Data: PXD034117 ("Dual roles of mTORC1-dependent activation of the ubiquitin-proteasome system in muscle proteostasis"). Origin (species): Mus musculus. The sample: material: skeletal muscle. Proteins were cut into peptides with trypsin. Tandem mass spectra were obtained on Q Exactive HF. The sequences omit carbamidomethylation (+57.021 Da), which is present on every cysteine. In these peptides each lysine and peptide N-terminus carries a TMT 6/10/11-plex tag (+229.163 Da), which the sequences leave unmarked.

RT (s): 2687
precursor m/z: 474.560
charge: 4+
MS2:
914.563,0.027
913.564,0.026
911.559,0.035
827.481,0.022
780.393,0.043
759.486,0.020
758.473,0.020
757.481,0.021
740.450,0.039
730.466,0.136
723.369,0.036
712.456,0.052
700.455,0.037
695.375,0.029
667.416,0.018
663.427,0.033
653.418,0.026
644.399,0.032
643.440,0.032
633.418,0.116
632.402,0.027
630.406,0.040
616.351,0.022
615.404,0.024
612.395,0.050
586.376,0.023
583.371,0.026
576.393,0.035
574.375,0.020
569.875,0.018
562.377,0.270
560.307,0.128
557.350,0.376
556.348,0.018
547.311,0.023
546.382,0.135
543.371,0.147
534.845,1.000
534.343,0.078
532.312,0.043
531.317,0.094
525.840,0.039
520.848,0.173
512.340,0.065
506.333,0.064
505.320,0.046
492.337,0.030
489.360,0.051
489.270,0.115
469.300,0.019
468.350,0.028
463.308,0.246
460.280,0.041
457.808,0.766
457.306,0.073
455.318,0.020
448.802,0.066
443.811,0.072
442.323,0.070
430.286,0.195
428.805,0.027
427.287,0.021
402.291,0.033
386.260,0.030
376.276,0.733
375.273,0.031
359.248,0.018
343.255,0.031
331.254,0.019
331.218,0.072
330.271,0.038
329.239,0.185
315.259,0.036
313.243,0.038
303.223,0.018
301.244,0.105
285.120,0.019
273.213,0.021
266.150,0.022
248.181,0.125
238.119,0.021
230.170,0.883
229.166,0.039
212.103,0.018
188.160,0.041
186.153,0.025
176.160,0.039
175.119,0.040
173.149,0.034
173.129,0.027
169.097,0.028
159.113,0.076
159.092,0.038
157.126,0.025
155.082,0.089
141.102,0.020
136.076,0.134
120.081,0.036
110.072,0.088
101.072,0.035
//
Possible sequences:
* VLDKPGPPASVK, probability 0.90
Modified residues: only the fixed ones; Molecular formula: C79[13C]12H154N17[15N]3O22; Calculated mass: 1894.1860 Da; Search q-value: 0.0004; Protein match: Titin (Ttn, A2ASS6); Species: Mus musculus; Measured neutral mass: 1894.211 Da; Residues the ladder does not order: S10-V11
Ions assigned:
141.10,int(PA-28)
155.08,int(PG)
169.10,int(PA)
230.17,tag ion
266.15,int(PPA)
301.24,a1
329.24,b1
359.25,y1-17
376.28,y1
442.32,b2
448.80,b4-18^2+
455.32,int(KP)
457.81,b4^2+
506.33,b5^2+
512.34,int(KPG)
525.84,b6-18^2+
534.85,b6^2+
557.35,b3
562.38,y3
583.37,b7^2+
586.38,int(LDK)
615.40,y4-18
632.40,parent^3+
633.42,y4
667.42,b9^2+
712.46,y5-18
730.47,y5
Another precursor seems to contribute: VCAYGPGLK, charge 3, m/z 474.95; its peaks: b2 489.27, y2 489.36, y3 546.38, b3 560.31, y5 700.46, b4 723.37, b5 780.39